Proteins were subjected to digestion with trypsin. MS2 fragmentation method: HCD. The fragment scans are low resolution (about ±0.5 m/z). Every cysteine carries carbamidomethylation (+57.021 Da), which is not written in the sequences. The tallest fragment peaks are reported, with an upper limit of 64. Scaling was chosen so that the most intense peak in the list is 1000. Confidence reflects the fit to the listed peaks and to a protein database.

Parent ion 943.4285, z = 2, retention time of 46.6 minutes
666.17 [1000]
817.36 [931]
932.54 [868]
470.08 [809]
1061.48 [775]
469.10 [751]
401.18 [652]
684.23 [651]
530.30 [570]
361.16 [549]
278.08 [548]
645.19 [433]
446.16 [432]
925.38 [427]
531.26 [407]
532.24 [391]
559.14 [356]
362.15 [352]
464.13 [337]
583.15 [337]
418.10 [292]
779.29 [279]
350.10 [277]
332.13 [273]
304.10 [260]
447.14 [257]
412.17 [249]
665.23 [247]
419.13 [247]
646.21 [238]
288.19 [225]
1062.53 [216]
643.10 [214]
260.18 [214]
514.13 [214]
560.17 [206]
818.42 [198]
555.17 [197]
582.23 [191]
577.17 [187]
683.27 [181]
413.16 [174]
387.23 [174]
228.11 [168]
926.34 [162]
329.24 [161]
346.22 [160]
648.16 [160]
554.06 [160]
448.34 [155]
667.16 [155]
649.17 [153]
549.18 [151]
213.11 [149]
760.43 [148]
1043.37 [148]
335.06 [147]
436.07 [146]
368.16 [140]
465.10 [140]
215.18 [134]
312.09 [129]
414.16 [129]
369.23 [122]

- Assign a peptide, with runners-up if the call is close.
  EGYNITFEDGDDEILR (99%)

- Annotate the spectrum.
  y2 (288.19), b3-18 (332.13), b3 (350.10), y3 (401.18), a4 (436.07), b4-18 (446.16), b4 (464.13), b4 13C (465.10), y4 (530.30), a5 (549.18), b5-18 (559.14), b5 (577.17), y5 (645.19), y5 13C (646.21), y6 (760.43), y7 (817.36), y7 13C (818.42), y8 (932.54), y9 (1061.48), y9 13C (1062.53)

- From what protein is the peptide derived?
  Aryl-phospho-beta-D-glucosidase BglA (bglA, P42973), residues 286 to 301.

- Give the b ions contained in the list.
  b3, b4 and b5.

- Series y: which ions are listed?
  y2, y3, y4, y5, y6, y7, y8 and y9.

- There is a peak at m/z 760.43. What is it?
  m/z 760.43: y6, the last 6 residues (DDEILR), charge 1+.